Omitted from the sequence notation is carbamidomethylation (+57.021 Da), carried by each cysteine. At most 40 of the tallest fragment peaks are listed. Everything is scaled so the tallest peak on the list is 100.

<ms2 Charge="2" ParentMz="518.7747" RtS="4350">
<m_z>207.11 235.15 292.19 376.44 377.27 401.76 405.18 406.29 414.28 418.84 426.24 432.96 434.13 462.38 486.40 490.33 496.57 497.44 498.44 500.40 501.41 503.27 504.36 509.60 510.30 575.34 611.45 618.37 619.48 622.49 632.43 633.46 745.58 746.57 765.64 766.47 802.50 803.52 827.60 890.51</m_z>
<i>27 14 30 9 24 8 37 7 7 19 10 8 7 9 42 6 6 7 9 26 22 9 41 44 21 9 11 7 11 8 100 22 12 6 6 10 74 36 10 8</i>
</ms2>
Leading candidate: SFGLGAQAASK [high]
Precursor error: -0.1 ppm | Bonds covered: 6 of 10 | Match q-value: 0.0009 | Order not shown by the fragments: S1-F2, Q7-S10
Annotated peaks: 207.11 a2 | 235.15 b2 | 292.19 b3 | 377.27 a4 | 401.76 y9^2+ | 405.18 b4 | 406.29 b4 M+1 | 462.38 b5 | 504.36 y5 | 509.60 prec-H2O^2+ | 575.34 y6 | 632.43 y7 | 633.46 y7 M+1 | 745.58 y8 | 746.57 y8 M+1 | 802.50 y9 | 890.51 b10

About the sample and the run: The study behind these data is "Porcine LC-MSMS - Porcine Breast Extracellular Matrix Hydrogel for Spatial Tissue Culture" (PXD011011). Sample origin: Sus scrofa domesticus. The sample: material: decellularized breast fatty tissue extracellular matrix. Protease: trypsin. Instrument for these spectra: LTQ Orbitrap Elite. Expect fragment mass errors of up to 0.5 m/z.